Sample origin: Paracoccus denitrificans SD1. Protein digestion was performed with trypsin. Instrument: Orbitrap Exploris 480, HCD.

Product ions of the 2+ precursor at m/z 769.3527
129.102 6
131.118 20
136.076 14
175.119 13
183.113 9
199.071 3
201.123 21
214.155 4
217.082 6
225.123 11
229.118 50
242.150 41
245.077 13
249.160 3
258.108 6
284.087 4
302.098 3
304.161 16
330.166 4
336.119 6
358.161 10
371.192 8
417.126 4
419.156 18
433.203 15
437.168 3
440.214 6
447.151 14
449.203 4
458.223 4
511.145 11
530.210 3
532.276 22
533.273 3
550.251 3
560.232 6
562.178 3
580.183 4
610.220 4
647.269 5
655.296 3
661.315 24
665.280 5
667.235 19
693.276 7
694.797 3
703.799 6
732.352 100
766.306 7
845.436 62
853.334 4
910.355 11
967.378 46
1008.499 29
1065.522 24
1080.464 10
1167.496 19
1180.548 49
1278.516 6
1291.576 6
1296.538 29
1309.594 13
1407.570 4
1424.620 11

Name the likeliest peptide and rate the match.
LDEN[Deamidated]GYIAEVEER
Confidence: 99%
Other candidates: n/a

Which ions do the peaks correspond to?
ion	m/z
y1	175.12
y2	304.16
y3	433.20
y4	532.28
y5	661.32
y6	732.35
y7	845.44
y8	1008.50
y9	1065.52
y10	1180.55
y11	1309.59
y11²⁺	655.30
y12	1424.62
b2	229.12
b3	358.16
b5	530.21
b6	693.28
y11-H2O	1291.58
a2	201.12
a3	330.17
a6	665.28
int. DE-CO	217.08
int. DE	245.08
int. EN[Deamidated]G-H2O	284.09
int. EN[Deamidated]G	302.10
int. N[Deamidated]GY	336.12
int. DEN[Deamidated]G	417.13
int. N[Deamidated]GYI	449.20
Imm-Y	136.08

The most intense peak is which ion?
m/z 732.352 = y6; the last 6 residues (AEVEER), charge 1+.